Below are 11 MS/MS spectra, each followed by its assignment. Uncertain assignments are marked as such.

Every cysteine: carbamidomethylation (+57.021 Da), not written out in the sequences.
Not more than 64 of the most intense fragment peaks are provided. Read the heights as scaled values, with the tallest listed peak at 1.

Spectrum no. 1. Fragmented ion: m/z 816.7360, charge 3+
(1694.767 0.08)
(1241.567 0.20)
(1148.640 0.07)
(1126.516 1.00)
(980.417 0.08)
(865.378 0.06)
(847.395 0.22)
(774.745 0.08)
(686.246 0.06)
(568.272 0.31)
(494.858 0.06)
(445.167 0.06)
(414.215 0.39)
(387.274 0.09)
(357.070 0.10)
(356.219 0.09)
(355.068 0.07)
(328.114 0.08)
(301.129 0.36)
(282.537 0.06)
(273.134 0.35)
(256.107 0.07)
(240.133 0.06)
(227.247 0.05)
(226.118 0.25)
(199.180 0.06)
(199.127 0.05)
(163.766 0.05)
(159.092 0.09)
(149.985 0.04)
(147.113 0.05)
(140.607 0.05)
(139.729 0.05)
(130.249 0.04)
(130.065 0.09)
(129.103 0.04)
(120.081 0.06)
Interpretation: NWLIEVPQNLDPMTDMFEKK
Conf.: 0.90
Modifications: none
Stretches of unproven order: N1-W2, I4-V6, P7-L10, P12-K19
Peak annotations:
(1694.767 0.08) "?"
(1241.567 0.20) "y10"
(1148.640 0.07) "?"
(1126.516 1.00) "y9"
(980.417 0.08) "?"
(865.378 0.06) "?"
(847.395 0.22) "y14^2"
(774.745 0.08) "?"
(686.246 0.06) "?"
(568.272 0.31) "PQNLD internal"
(494.858 0.06) "?"
(445.167 0.06) "?"
(414.215 0.39) "b3"
(387.274 0.09) "?"
(357.070 0.10) "?"
(356.219 0.09) "LIE internal"
(355.068 0.07) "?"
(328.114 0.08) "?"
(301.129 0.36) "b2"
(282.537 0.06) "?"
(273.134 0.35) "a2"
(256.107 0.07) "?"
(240.133 0.06) "?"
(227.247 0.05) "?"
(226.118 0.25) "PQ internal"
(199.180 0.06) "?"
(199.127 0.05) "?"
(163.766 0.05) "?"
(159.092 0.09) "imm. W"
(149.985 0.04) "?"
(147.113 0.05) "y1"
(140.607 0.05) "?"
(139.729 0.05) "?"
(130.249 0.04) "?"
(130.065 0.09) "?"
(129.103 0.04) "y1-H2O"
(120.081 0.06) "imm. F"

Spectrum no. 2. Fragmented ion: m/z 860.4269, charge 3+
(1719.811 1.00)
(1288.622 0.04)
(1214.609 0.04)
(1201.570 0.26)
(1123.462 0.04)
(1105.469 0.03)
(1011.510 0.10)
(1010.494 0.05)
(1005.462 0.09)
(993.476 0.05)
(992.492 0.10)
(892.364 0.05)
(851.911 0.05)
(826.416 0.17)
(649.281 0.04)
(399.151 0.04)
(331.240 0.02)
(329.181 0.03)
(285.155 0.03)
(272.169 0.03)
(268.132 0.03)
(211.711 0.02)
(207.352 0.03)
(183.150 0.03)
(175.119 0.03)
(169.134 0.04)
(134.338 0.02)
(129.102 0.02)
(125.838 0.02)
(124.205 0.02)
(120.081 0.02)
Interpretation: SPVPCTLAPSPIASPVLNEDSNDAK
Conf.: 0.90
Modifications: only the fixed ones
Taxon: Trichoplusia ni
Stretches of unproven order: S1-A8, P9-S10, P11-A13, P15-V16, N18-E19, D20-K25
Peak annotations:
(1719.811 1.00) "?"
(1288.622 0.04) "y12"
(1214.609 0.04) "?"
(1201.570 0.26) "y11"
(1123.462 0.04) "?"
(1105.469 0.03) "?"
(1011.510 0.10) "y20-NH3^2"
(1010.494 0.05) "b10"
(1005.462 0.09) "y9"
(993.476 0.05) "?"
(992.492 0.10) "b10-H2O"
(892.364 0.05) "y8"
(851.911 0.05) "?"
(826.416 0.17) "b8"
(649.281 0.04) "y6"
(399.151 0.04) "?"
(331.240 0.02) "?"
(329.181 0.03) "?"
(285.155 0.03) "?"
(272.169 0.03) "?"
(268.132 0.03) "?"
(211.711 0.02) "?"
(207.352 0.03) "?"
(183.150 0.03) "?"
(175.119 0.03) "?"
(169.134 0.04) "?"
(134.338 0.02) "?"
(129.102 0.02) "y1-H2O"
(125.838 0.02) "?"
(124.205 0.02) "?"
(120.081 0.02) "?"

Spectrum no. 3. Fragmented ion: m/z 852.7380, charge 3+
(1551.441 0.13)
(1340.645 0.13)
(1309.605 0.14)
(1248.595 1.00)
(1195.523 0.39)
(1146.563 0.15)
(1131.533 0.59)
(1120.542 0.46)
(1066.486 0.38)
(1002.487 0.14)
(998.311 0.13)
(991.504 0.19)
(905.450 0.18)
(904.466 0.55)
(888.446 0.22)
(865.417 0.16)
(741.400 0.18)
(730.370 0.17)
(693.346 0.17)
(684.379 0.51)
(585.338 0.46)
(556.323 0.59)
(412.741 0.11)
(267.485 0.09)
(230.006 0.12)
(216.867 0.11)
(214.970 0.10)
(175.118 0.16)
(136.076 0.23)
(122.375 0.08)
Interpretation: RANTLQGYSEQIENSATEM[Oxidation]LER
Conf.: 0.99
Modifications: oxidation on M19
Taxon: Trichoplusia ni
Stretches of unproven order: R1-L5, N14-S15, A16-E21
Peak annotations:
(1551.441 0.13) "?"
(1340.645 0.13) "?"
(1309.605 0.14) "?"
(1248.595 1.00) "b11"
(1195.523 0.39) "y10"
(1146.563 0.15) "?"
(1131.533 0.59) "y10-CH4SO"
(1120.542 0.46) "b10"
(1066.486 0.38) "y9"
(1002.487 0.14) "y9-CH4SO"
(998.311 0.13) "?"
(991.504 0.19) "b9"
(905.450 0.18) "?"
(904.466 0.55) "b8"
(888.446 0.22) "y8-CH4SO"
(865.417 0.16) "y7"
(741.400 0.18) "b7"
(730.370 0.17) "y6-CH4SO"
(693.346 0.17) "?"
(684.379 0.51) "b6"
(585.338 0.46) "?"
(556.323 0.59) "b5"
(412.741 0.11) "?"
(267.485 0.09) "?"
(230.006 0.12) "?"
(216.867 0.11) "?"
(214.970 0.10) "?"
(175.118 0.16) "y1"
(136.076 0.23) "imm. Y"
(122.375 0.08) "?"

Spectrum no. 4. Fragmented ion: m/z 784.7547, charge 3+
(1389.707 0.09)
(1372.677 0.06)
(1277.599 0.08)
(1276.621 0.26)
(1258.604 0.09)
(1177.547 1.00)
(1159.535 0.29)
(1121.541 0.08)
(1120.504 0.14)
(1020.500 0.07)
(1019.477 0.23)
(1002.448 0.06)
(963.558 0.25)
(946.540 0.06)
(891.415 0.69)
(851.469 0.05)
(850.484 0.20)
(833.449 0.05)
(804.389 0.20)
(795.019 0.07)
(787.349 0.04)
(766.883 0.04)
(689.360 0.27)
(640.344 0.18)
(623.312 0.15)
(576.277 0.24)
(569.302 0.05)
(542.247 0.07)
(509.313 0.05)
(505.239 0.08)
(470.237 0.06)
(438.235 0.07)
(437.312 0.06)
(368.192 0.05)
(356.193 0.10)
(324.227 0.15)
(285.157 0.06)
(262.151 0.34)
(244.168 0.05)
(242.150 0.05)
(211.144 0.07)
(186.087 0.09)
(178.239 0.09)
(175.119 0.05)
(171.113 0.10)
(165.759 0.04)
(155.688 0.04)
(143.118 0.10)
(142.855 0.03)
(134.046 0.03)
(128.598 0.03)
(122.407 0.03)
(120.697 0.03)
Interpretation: AVANVNAPLILVGTQSDLAQDSR
Conf.: 0.99
Modifications: none
Stretches of unproven order: A1-V2, V5-N6, P8-L9, Q20-D21
Peak annotations:
(1389.707 0.09) "y13"
(1372.677 0.06) "y13-NH3"
(1277.599 0.08) "?"
(1276.621 0.26) "y12"
(1258.604 0.09) "y12-H2O"
(1177.547 1.00) "y11"
(1159.535 0.29) "y11-H2O"
(1121.541 0.08) "?"
(1120.504 0.14) "y10"
(1020.500 0.07) "?"
(1019.477 0.23) "y9"
(1002.448 0.06) "y9-NH3"
(963.558 0.25) "b10"
(946.540 0.06) "b10-NH3"
(891.415 0.69) "y8"
(851.469 0.05) "?"
(850.484 0.20) "b9"
(833.449 0.05) "b9-NH3"
(804.389 0.20) "y7"
(795.019 0.07) "?"
(787.349 0.04) "y7-NH3"
(766.883 0.04) "?"
(689.360 0.27) "y6"
(640.344 0.18) "b7"
(623.312 0.15) "b7-NH3"
(576.277 0.24) "y5"
(569.302 0.05) "b6"
(542.247 0.07) "?"
(509.313 0.05) "?"
(505.239 0.08) "y4"
(470.237 0.06) "?"
(438.235 0.07) "b5-NH3"
(437.312 0.06) "PLIL internal"
(368.192 0.05) "?"
(356.193 0.10) "b4"
(324.227 0.15) "PLI internal"
(285.157 0.06) "VAN internal"
(262.151 0.34) "y2"
(244.168 0.05) "?"
(242.150 0.05) "b3"
(211.144 0.07) "PL internal"
(186.087 0.09) "AN internal"
(178.239 0.09) "?"
(175.119 0.05) "y1"
(171.113 0.10) "b2"
(165.759 0.04) "?"
(155.688 0.04) "?"
(143.118 0.10) "a2"
(142.855 0.03) "?"
(134.046 0.03) "?"
(128.598 0.03) "?"
(122.407 0.03) "?"
(120.697 0.03) "?"

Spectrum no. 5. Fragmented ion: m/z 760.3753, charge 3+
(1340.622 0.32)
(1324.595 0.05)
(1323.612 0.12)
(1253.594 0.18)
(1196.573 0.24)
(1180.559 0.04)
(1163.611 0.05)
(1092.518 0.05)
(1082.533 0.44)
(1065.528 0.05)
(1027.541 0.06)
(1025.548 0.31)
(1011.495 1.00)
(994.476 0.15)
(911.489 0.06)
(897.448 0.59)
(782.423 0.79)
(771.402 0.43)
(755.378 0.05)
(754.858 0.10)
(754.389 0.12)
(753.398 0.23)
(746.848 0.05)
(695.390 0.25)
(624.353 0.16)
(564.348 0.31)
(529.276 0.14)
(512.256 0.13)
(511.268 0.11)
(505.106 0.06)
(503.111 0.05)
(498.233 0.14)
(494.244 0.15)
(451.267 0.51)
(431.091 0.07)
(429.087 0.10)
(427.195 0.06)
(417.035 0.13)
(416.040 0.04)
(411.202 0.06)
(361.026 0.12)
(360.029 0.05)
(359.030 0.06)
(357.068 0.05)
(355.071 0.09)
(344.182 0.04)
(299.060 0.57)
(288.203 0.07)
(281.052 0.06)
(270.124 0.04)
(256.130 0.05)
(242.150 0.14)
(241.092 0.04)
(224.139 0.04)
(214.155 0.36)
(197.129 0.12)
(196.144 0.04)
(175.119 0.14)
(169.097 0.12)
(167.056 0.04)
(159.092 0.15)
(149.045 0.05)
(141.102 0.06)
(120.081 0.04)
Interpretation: QIWTLEPASGNANDSMIYLR
Conf.: 0.99
Modifications: none
Stretches of unproven order: Q1-I2, W3-T4, L5-E6, P7-A8
Peak annotations:
(1340.622 0.32) "y12"
(1324.595 0.05) "?"
(1323.612 0.12) "y12-NH3"
(1253.594 0.18) "y11"
(1196.573 0.24) "y10"
(1180.559 0.04) "b11-NH3"
(1163.611 0.05) "?"
(1092.518 0.05) "?"
(1082.533 0.44) "y9"
(1065.528 0.05) "b10-H2O"
(1027.541 0.06) "?"
(1025.548 0.31) "?"
(1011.495 1.00) "y8"
(994.476 0.15) "y8-NH3"
(911.489 0.06) "?"
(897.448 0.59) "y7"
(782.423 0.79) "y6"
(771.402 0.43) "b6"
(755.378 0.05) "?"
(754.858 0.10) "y14^2"
(754.389 0.12) "?"
(753.398 0.23) "b6-H2O"
(746.848 0.05) "?"
(695.390 0.25) "y5"
(624.353 0.16) "b5-H2O"
(564.348 0.31) "y4"
(529.276 0.14) "b4"
(512.256 0.13) "b4-NH3"
(511.268 0.11) "b4-H2O"
(505.106 0.06) "?"
(503.111 0.05) "?"
(498.233 0.14) "PASGNA internal"
(494.244 0.15) "?"
(451.267 0.51) "y3"
(431.091 0.07) "?"
(429.087 0.10) "?"
(427.195 0.06) "PASGN internal"
(417.035 0.13) "?"
(416.040 0.04) "?"
(411.202 0.06) "b3-NH3"
(361.026 0.12) "?"
(360.029 0.05) "?"
(359.030 0.06) "?"
(357.068 0.05) "?"
(355.071 0.09) "?"
(344.182 0.04) "TLE internal"
(299.060 0.57) "?"
(288.203 0.07) "y2"
(281.052 0.06) "?"
(270.124 0.04) "?"
(256.130 0.05) "PAS internal"
(242.150 0.14) "b2"
(241.092 0.04) "?"
(224.139 0.04) "b2-H2O"
(214.155 0.36) "a2"
(197.129 0.12) "?"
(196.144 0.04) "?"
(175.119 0.14) "y1"
(169.097 0.12) "PA internal"
(167.056 0.04) "?"
(159.092 0.15) "imm. W"
(149.045 0.05) "?"
(141.102 0.06) "PA-CO internal"
(120.081 0.04) "?"

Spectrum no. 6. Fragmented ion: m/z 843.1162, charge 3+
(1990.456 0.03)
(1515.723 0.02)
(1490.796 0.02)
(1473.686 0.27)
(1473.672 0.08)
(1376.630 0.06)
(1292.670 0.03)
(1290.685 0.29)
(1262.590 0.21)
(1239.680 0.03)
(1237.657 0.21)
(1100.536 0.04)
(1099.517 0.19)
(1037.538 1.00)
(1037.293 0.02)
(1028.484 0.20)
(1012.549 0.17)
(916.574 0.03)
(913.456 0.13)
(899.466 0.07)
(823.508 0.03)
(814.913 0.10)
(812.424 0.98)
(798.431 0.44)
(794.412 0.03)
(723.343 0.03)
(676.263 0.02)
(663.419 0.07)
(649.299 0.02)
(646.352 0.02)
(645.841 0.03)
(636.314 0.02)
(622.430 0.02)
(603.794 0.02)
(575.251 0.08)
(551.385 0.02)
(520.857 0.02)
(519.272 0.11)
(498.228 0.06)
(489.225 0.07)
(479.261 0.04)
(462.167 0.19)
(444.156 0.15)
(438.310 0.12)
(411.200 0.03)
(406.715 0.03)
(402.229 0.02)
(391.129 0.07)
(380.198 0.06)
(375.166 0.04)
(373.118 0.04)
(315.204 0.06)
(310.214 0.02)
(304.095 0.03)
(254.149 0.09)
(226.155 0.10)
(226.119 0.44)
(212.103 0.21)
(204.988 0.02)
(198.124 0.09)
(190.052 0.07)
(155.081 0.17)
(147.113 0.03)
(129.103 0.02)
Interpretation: [Acetyl]-M[Oxidation]NSALKPVLPQPGVPQPGGQASPAK
Conf.: 0.99
Modifications: acetylation on the N-terminus and oxidation on M1
Stretches of unproven order: K6-V8, P10-Q11, P12-V14, P15-Q16, P17-A21, P23-A24
Peak annotations:
(1990.456 0.03) "?"
(1515.723 0.02) "?"
(1490.796 0.02) "b14"
(1473.686 0.27) "?"
(1473.672 0.08) "?"
(1376.630 0.06) "?"
(1292.670 0.03) "?"
(1290.685 0.29) "y14"
(1262.590 0.21) "?"
(1239.680 0.03) "?"
(1237.657 0.21) "b11"
(1100.536 0.04) "?"
(1099.517 0.19) "?"
(1037.538 1.00) "y11"
(1037.293 0.02) "?"
(1028.484 0.20) "?"
(1012.549 0.17) "b9"
(916.574 0.03) "?"
(913.456 0.13) "?"
(899.466 0.07) "b8"
(823.508 0.03) "?"
(814.913 0.10) "?"
(812.424 0.98) "y9"
(798.431 0.44) "?"
(794.412 0.03) "y9-H2O"
(723.343 0.03) "?"
(676.263 0.02) "?"
(663.419 0.07) "?"
(649.299 0.02) "?"
(646.352 0.02) "?"
(645.841 0.03) "y14^2"
(636.314 0.02) "?"
(622.430 0.02) "?"
(603.794 0.02) "?"
(575.251 0.08) "b5"
(551.385 0.02) "?"
(520.857 0.02) "?"
(519.272 0.11) "y11^2"
(498.228 0.06) "PGGQAS internal"
(489.225 0.07) "?"
(479.261 0.04) "PQPGV internal"
(462.167 0.19) "b4"
(444.156 0.15) "b4-H2O"
(438.310 0.12) "LKPV internal"
(411.200 0.03) "PGGQA internal"
(406.715 0.03) "y9^2"
(402.229 0.02) "y4"
(391.129 0.07) "b3"
(380.198 0.06) "?"
(375.166 0.04) "?"
(373.118 0.04) "b3-H2O"
(315.204 0.06) "y3"
(310.214 0.02) "PVL internal"
(304.095 0.03) "b2"
(254.149 0.09) "PGV internal"
(226.155 0.10) "KP internal"
(226.119 0.44) "PQ internal"
(212.103 0.21) "PGG internal"
(204.988 0.02) "?"
(198.124 0.09) "PQ-CO internal"
(190.052 0.07) "b1"
(155.081 0.17) "PG internal"
(147.113 0.03) "y1"
(129.103 0.02) "y1-H2O"

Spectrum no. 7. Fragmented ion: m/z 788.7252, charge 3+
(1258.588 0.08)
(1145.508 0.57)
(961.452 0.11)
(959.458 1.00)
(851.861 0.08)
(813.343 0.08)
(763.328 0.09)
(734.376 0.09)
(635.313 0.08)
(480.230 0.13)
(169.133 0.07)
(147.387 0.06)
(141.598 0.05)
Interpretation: VSDTALFITSALGEPVDEWGEK
Conf.: 0.60
Peak annotations:
(1258.588 0.08) "y11"
(1145.508 0.57) "y10"
(961.452 0.11) "?"
(959.458 1.00) "y8"
(851.861 0.08) "?"
(813.343 0.08) "?"
(763.328 0.09) "y6"
(734.376 0.09) "b7"
(635.313 0.08) "?"
(480.230 0.13) "y8^2"
(169.133 0.07) "?"
(147.387 0.06) "?"
(141.598 0.05) "?"

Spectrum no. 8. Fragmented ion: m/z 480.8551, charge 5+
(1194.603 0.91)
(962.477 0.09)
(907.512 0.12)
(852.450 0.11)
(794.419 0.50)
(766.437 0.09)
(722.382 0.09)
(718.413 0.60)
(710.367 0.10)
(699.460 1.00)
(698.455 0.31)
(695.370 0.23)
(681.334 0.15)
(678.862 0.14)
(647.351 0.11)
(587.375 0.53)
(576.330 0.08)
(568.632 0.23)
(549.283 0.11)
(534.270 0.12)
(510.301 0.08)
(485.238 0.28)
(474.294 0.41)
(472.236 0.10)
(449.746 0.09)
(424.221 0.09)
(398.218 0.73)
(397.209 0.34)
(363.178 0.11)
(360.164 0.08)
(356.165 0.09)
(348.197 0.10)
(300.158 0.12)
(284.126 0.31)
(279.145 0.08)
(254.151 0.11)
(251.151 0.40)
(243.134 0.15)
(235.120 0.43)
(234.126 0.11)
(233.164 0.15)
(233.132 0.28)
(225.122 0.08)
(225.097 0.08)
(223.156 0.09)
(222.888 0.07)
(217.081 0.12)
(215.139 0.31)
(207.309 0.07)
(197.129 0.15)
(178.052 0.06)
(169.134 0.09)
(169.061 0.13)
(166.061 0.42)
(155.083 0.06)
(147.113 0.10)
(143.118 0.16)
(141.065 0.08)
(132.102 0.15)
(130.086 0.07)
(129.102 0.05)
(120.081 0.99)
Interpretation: EGLFIHPGELLPHQHPIHSEL
Conf.: 0.90
Modifications: none
Taxon: Trichoplusia ni
Stretches of unproven order: E1-L3, F4-H6, G8-L11, H13-H15, P16-I17, H18-E20
Peak annotations:
(1194.603 0.91) "y10"
(962.477 0.09) "b9-H2O"
(907.512 0.12) "?"
(852.450 0.11) "y15^2"
(794.419 0.50) "b7"
(766.437 0.09) "?"
(722.382 0.09) "?"
(718.413 0.60) "?"
(710.367 0.10) "?"
(699.460 1.00) "?"
(698.455 0.31) "?"
(695.370 0.23) "y6"
(681.334 0.15) "?"
(678.862 0.14) "?"
(647.351 0.11) "?"
(587.375 0.53) "?"
(576.330 0.08) "?"
(568.632 0.23) "y15^3"
(549.283 0.11) "y9^2"
(534.270 0.12) "?"
(510.301 0.08) "?"
(485.238 0.28) "y4"
(474.294 0.41) "?"
(472.236 0.10) "y8-NH3^2"
(449.746 0.09) "?"
(424.221 0.09) "?"
(398.218 0.73) "FIH internal"
(397.209 0.34) "PGEL internal"
(363.178 0.11) "PHQ internal"
(360.164 0.08) "?"
(356.165 0.09) "?"
(348.197 0.10) "?"
(300.158 0.12) "b3"
(284.126 0.31) "PGE internal"
(279.145 0.08) "?"
(254.151 0.11) "?"
(251.151 0.40) "?"
(243.134 0.15) "y2-H2O"
(235.120 0.43) "?"
(234.126 0.11) "?"
(233.164 0.15) "?"
(233.132 0.28) "?"
(225.122 0.08) "?"
(225.097 0.08) "?"
(223.156 0.09) "?"
(222.888 0.07) "?"
(217.081 0.12) "?"
(215.139 0.31) "?"
(207.309 0.07) "?"
(197.129 0.15) "?"
(178.052 0.06) "?"
(169.134 0.09) "?"
(169.061 0.13) "b2-H2O"
(166.061 0.42) "?"
(155.083 0.06) "?"
(147.113 0.10) "?"
(143.118 0.16) "?"
(141.065 0.08) "?"
(132.102 0.15) "y1"
(130.086 0.07) "?"
(129.102 0.05) "?"
(120.081 0.99) "imm. F"

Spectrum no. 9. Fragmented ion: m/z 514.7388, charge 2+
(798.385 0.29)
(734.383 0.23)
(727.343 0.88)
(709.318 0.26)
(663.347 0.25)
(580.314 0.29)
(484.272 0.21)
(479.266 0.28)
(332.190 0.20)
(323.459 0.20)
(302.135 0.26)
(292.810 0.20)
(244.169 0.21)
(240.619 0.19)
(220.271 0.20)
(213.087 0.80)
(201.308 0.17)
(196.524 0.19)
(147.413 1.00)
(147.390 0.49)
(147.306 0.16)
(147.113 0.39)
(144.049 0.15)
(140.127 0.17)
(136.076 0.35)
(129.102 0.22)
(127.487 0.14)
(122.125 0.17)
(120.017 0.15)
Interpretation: [Acetyl]-STAM[Oxidation]TFGQK
Conf.: 0.99
Modifications: acetylation on the N-terminus and oxidation on M4
Stretches of unproven order: S1-T2, G7-Q8
Peak annotations:
(798.385 0.29) "y7"
(734.383 0.23) "y7-CH4SO"
(727.343 0.88) "y6"
(709.318 0.26) "?"
(663.347 0.25) "y6-CH4SO"
(580.314 0.29) "y5"
(484.272 0.21) "?"
(479.266 0.28) "y4"
(332.190 0.20) "y3"
(323.459 0.20) "?"
(302.135 0.26) "b3"
(292.810 0.20) "?"
(244.169 0.21) "?"
(240.619 0.19) "?"
(220.271 0.20) "?"
(213.087 0.80) "b2-H2O"
(201.308 0.17) "?"
(196.524 0.19) "?"
(147.413 1.00) "?"
(147.390 0.49) "?"
(147.306 0.16) "?"
(147.113 0.39) "y1"
(144.049 0.15) "?"
(140.127 0.17) "?"
(136.076 0.35) "?"
(129.102 0.22) "y1-H2O"
(127.487 0.14) "?"
(122.125 0.17) "?"
(120.017 0.15) "?"

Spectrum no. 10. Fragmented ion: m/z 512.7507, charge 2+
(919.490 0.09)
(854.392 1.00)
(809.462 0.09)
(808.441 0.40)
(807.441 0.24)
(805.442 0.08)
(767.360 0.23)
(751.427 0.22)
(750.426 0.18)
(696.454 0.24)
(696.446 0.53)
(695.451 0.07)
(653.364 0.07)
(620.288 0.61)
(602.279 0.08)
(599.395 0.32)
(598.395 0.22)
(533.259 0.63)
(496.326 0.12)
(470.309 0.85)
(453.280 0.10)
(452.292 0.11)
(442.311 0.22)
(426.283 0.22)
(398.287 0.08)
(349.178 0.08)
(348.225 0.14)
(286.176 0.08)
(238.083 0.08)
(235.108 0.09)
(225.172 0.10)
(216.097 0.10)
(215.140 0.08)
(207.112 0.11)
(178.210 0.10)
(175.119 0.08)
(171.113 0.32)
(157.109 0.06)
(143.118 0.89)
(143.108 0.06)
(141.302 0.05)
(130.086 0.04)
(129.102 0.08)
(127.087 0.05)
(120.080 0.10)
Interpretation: GISFSPSDSK
Conf.: 0.99
Modifications: none
Stretches of unproven order: G1-I2, P6-S7, D8-K10
Peak annotations:
(919.490 0.09) "?"
(854.392 1.00) "y8"
(809.462 0.09) "?"
(808.441 0.40) "?"
(807.441 0.24) "?"
(805.442 0.08) "?"
(767.360 0.23) "y7"
(751.427 0.22) "?"
(750.426 0.18) "?"
(696.454 0.24) "?"
(696.446 0.53) "?"
(695.451 0.07) "?"
(653.364 0.07) "?"
(620.288 0.61) "y6"
(602.279 0.08) "y6-H2O"
(599.395 0.32) "?"
(598.395 0.22) "?"
(533.259 0.63) "y5"
(496.326 0.12) "?"
(470.309 0.85) "?"
(453.280 0.10) "?"
(452.292 0.11) "?"
(442.311 0.22) "?"
(426.283 0.22) "?"
(398.287 0.08) "?"
(349.178 0.08) "y3"
(348.225 0.14) "?"
(286.176 0.08) "?"
(238.083 0.08) "?"
(235.108 0.09) "SF internal"
(225.172 0.10) "?"
(216.097 0.10) "?"
(215.140 0.08) "?"
(207.112 0.11) "SF-CO internal"
(178.210 0.10) "?"
(175.119 0.08) "?"
(171.113 0.32) "b2"
(157.109 0.06) "?"
(143.118 0.89) "a2"
(143.108 0.06) "?"
(141.302 0.05) "?"
(130.086 0.04) "y1-NH3"
(129.102 0.08) "y1-H2O"
(127.087 0.05) "?"
(120.080 0.10) "imm. F"

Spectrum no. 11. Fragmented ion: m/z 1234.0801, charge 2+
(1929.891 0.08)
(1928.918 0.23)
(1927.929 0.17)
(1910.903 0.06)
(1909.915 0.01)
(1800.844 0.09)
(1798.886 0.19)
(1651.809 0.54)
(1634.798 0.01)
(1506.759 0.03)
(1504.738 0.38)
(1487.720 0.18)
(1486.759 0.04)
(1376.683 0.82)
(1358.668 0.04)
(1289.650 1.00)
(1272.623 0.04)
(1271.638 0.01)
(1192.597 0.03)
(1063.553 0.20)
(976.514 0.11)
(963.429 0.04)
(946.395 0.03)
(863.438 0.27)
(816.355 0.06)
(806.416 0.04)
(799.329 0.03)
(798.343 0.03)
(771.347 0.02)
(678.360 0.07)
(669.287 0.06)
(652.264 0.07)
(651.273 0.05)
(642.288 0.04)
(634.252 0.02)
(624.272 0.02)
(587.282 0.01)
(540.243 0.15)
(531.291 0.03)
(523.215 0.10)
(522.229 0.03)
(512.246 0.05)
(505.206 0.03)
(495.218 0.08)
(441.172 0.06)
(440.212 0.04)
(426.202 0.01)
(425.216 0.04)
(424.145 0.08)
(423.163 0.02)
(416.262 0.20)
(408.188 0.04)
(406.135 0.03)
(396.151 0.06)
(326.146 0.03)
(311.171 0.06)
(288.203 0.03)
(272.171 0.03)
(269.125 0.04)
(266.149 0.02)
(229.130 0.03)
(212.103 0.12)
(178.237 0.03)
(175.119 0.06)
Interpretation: DGGPNVEFFQSPESLGQFDQIR
Conf.: 0.99
Modifications: none
Taxon: Trichoplusia ni
Stretches of unproven order: D1-N5
Peak annotations:
(1929.891 0.08) "?"
(1928.918 0.23) "y16 iso1"
(1927.929 0.17) "y16"
(1910.903 0.06) "y16-NH3"
(1909.915 0.01) "y16-H2O"
(1800.844 0.09) "?"
(1798.886 0.19) "y15"
(1651.809 0.54) "y14"
(1634.798 0.01) "y14-NH3"
(1506.759 0.03) "?"
(1504.738 0.38) "y13"
(1487.720 0.18) "y13-NH3"
(1486.759 0.04) "?"
(1376.683 0.82) "y12"
(1358.668 0.04) "y12-H2O"
(1289.650 1.00) "y11"
(1272.623 0.04) "y11-NH3"
(1271.638 0.01) "y11-H2O"
(1192.597 0.03) "y10"
(1063.553 0.20) "y9"
(976.514 0.11) "y8"
(963.429 0.04) "b9"
(946.395 0.03) "b9-NH3"
(863.438 0.27) "y7"
(816.355 0.06) "b8"
(806.416 0.04) "y6"
(799.329 0.03) "b8-NH3"
(798.343 0.03) "b8-H2O"
(771.347 0.02) "?"
(678.360 0.07) "y5"
(669.287 0.06) "b7"
(652.264 0.07) "b7-NH3"
(651.273 0.05) "b7-H2O"
(642.288 0.04) "?"
(634.252 0.02) "?"
(624.272 0.02) "?"
(587.282 0.01) "PNVEF internal"
(540.243 0.15) "b6"
(531.291 0.03) "y4"
(523.215 0.10) "b6-NH3"
(522.229 0.03) "b6-H2O"
(512.246 0.05) "a6"
(505.206 0.03) "?"
(495.218 0.08) "?"
(441.172 0.06) "b5"
(440.212 0.04) "PNVE internal"
(426.202 0.01) "?"
(425.216 0.04) "?"
(424.145 0.08) "b5-NH3"
(423.163 0.02) "b5-H2O"
(416.262 0.20) "y3"
(408.188 0.04) "?"
(406.135 0.03) "?"
(396.151 0.06) "?"
(326.146 0.03) "GGPN internal"
(311.171 0.06) "PNV internal"
(288.203 0.03) "y2"
(272.171 0.03) "?"
(269.125 0.04) "GPN internal"
(266.149 0.02) "?"
(229.130 0.03) "?"
(212.103 0.12) "PN internal"
(178.237 0.03) "?"
(175.119 0.06) "y1"

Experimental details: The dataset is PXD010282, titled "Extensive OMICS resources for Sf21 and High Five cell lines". Species in the dataset: Spodoptera frugiperda and Trichoplusia ni. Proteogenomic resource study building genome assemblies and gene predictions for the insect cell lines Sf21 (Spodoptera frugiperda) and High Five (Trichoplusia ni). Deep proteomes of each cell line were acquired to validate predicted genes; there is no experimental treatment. Proteins were digested with trypsin. Peaks come from MaxQuant's processed lists, in which most multiply charged fragments are given as 1+.